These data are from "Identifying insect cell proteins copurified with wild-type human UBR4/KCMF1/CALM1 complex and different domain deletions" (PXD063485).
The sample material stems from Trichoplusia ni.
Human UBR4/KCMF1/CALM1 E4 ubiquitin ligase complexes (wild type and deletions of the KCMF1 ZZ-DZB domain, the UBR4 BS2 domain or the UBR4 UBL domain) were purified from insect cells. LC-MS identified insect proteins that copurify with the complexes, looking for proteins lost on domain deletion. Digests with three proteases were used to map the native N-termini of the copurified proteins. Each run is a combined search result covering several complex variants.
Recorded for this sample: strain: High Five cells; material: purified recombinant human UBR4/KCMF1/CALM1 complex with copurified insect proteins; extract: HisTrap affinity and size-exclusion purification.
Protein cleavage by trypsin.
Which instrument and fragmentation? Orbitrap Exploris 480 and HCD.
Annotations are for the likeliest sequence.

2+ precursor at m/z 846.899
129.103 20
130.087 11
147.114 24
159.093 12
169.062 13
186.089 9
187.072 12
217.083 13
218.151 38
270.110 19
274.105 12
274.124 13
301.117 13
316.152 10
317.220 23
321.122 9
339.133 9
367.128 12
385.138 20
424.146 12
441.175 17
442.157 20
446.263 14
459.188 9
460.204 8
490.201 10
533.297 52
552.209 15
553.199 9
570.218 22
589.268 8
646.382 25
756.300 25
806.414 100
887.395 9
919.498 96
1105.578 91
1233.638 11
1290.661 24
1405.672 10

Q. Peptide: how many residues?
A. Residues: 15.

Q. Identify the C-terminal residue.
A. Residue: lysine (K).

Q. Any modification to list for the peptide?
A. Yes, the following: carbamidomethylation on C9.

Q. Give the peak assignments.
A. 147.11 y1 +K | 218.15 y2 +A | 317.22 y3 +V | 446.26 y4 +E | 533.30 y5 +S | 646.38 y6 +I | 806.41 y7 +C[Carbamidomethyl] | 919.50 y8 +L | 1105.58 y9 +W | 1233.64 y10 +Q | 1290.66 y11 +G | 187.07 b2 +EG | 887.40 b8 | 129.10 y1-H2O | 130.09 y1-NH3 | 169.06 b2-H2O | 270.11 b3-H2O | 385.14 b4-H2O | 442.16 b5-H2O | 570.22 b6-H2O | 756.30 b7-H2O | 186.09 GQ internal | 217.08 TD internal | 274.11 GTD internal | 274.12 LC[Carbamidomethyl] internal | 301.12 DGQ internal | 316.15 SEV internal | 460.20 WLC[Carbamidomethyl] internal | 490.20 C[Carbamidomethyl]ISE internal | 159.09 immonium W

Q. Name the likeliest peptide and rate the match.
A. EGTDGQWLC[Carbamidomethyl]ISEVAK (high, 99%)

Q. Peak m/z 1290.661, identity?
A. m/z 1290.661 is identified as y11, representing the last 11 residues (GQWLCISEVAK), charge 1+.

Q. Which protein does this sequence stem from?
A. Protein SEC13 homolog (LOC113505023, A0A7E5WRE9), residues 287 to 301.

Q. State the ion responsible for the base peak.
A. The peak at m/z 806.414 is the ion y7, which here means the last 7 residues (CISEVAK), charge 1+.